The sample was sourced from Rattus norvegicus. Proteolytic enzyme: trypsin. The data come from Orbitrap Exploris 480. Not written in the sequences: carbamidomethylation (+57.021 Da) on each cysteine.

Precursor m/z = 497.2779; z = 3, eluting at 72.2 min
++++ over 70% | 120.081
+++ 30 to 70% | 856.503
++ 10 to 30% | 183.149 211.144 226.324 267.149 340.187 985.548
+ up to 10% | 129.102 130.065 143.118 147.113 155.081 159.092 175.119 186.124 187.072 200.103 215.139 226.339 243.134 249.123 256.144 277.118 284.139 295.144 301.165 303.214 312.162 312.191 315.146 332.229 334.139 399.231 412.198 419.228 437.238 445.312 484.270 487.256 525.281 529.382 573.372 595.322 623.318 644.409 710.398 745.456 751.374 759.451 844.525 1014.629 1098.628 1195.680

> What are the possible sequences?
FFPLEPWQIGKK
Certainty: very high
Not ruled out: -

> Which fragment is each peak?
imm. F 120.08
y7 856.50
a2 267.15
internal-PL-CO 183.15
internal-PL 211.14
internal-PLE 340.19
y8 985.55
internal-PWQ 412.20
y1-H2O 129.10
y4 445.31
y1 147.11
y9 1098.63
y3 332.23
imm. W 159.09
y10 1195.68
internal-GK 186.12
y5 573.37
y8-H2O++ 484.27
b2 295.14
internal-PW 284.14
y6 759.45
internal-LE-CO 215.14
internal-PWQI 525.28
internal-WQ 315.15
internal-LE 243.13
internal-PWQIGK 710.40
internal-PLEP 437.24
internal-PLEPWQ 751.37
internal-FPLE 487.26
internal-PW-CO 256.14
y10+++ 399.23
internal-PLEPW 623.32